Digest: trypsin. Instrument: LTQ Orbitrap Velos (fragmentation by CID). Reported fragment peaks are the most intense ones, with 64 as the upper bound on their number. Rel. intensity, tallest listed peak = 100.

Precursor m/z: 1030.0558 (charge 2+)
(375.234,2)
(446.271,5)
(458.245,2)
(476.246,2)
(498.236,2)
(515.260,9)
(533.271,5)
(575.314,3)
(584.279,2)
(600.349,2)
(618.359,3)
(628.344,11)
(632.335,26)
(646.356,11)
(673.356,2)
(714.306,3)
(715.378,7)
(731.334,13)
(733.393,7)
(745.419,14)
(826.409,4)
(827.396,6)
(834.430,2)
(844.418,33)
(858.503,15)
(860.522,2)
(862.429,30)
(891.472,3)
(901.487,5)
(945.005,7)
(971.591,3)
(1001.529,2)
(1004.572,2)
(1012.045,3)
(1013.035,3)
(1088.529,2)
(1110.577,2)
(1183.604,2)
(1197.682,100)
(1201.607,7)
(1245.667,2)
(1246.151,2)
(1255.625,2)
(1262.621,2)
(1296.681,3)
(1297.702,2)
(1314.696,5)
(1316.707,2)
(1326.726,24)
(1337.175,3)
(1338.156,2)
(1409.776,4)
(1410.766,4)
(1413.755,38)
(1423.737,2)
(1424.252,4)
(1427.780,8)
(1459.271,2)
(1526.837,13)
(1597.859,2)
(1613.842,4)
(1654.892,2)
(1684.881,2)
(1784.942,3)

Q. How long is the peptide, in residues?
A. It contains 20 residues.

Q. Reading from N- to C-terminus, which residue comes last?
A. R, arginine.

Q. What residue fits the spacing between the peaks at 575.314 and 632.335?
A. Between the peaks lies a gap of 57.021, matching glycine (G), for which the residue mass is 57.021.

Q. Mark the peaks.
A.
mz,ion
1197.68,y(11)
1413.76,y(13)
844.42,b(9)-18
862.43,b(9)
632.34,y(6)
1326.73,y(12)
858.50,y(8)
745.42,y(7)
1526.84,y(14)
646.36,b(7)
628.34,b(7)-18
515.26,b(6)-18
1427.78,b(14)
715.38,b(8)-18
1201.61,b(12)
945.01,y(18)^2
733.39,b(8)
1314.70,b(13)
446.27,y(4)
901.49,y(17)^2
533.27,b(6)
1409.78,b(14)-18
1613.84,b(16)
1784.94,y(17)-17
575.31,y(5)
1296.68,b(13)-18
618.36,a(7)
971.59,y(9)
1183.60,b(12)-18
1684.88,b(17)
1654.89,y(16)
375.23,y(3)
834.43,a(9)
1088.53,b(11)

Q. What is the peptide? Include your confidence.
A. GLSFGALSEPEILLGEAVTR
Probability: 99%

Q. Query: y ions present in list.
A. y3, y4, y5, y6, y7, y8, y9, y11, y12, y13, y14, y16, y17 and y18.

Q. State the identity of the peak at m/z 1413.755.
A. That's y(13) at m/z 1413.755, in other words the last 13 residues (SEPEILLGEAVTR), charge 1+.

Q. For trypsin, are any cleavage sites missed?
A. None were missed.

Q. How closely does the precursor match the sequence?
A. The calculated value is m/z 1030.0571, and the resulting error is -1.3 ppm.